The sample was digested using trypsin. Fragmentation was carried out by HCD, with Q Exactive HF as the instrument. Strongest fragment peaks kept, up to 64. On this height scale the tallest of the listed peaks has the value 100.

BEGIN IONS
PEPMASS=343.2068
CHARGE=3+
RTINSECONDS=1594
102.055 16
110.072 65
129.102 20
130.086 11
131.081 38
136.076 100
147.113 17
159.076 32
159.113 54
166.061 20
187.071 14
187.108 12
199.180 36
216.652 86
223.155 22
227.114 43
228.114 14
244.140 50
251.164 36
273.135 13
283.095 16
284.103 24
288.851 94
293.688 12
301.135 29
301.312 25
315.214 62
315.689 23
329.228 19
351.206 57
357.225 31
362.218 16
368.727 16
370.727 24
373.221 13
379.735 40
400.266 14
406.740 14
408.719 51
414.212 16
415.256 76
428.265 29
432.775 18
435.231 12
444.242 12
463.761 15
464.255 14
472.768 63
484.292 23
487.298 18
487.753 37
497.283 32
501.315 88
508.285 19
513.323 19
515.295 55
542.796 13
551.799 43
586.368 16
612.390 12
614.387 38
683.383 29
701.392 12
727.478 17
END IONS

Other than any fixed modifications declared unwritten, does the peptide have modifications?
Nope.

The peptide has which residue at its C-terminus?
Lysine, i.e. K.

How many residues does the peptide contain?
8 residues.

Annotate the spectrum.
147.113 y1+, 501.315 y4+, 251.164 y4++, 614.387 y5+, 727.478 y6+, 432.775 y7++, 288.851 y7+++, 301.135 b2+, 414.212 b3+, 129.102 y1-H2O+, 130.086 y1-NH3+, 484.292 y4-NH3+, 273.135 a2+, 110.072 imm. H, 136.076 imm. Y

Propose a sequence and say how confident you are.
YHLLPRTK
Conf.: confident